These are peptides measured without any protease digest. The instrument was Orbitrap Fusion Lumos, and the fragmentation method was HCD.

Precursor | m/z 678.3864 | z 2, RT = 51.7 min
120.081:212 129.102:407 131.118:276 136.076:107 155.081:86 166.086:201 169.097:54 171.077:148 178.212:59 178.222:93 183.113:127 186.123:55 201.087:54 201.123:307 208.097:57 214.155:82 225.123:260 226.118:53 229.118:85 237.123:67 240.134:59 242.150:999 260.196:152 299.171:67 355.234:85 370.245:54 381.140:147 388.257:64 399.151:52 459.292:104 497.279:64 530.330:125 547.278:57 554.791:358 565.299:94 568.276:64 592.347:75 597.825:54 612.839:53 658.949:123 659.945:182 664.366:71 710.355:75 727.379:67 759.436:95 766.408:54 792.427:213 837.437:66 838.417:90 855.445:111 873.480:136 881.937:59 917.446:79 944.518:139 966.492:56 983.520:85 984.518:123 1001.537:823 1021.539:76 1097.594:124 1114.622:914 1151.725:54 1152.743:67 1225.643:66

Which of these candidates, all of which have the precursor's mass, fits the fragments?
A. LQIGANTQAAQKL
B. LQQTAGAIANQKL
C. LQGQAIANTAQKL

A, that is, LQIGANTQAAQKL. Per candidate, the matched b and y ions number 12 for A, 5 for B and 7 for C.

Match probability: 0.99
Peak identities:
214.155 → a2
225.123 → b2-NH3
242.150 → b2
260.196 → y2
299.171 → QIG internal
355.234 → b3
370.245 → y3-H2O
388.257 → y3
459.292 → y4
530.330 → y5
612.839 → b12(2+)
759.436 → y7
873.480 → y8
944.518 → y9
983.520 → y10-H2O
984.518 → y10-NH3
1001.537 → y10
1097.594 → y11-NH3
1114.622 → y11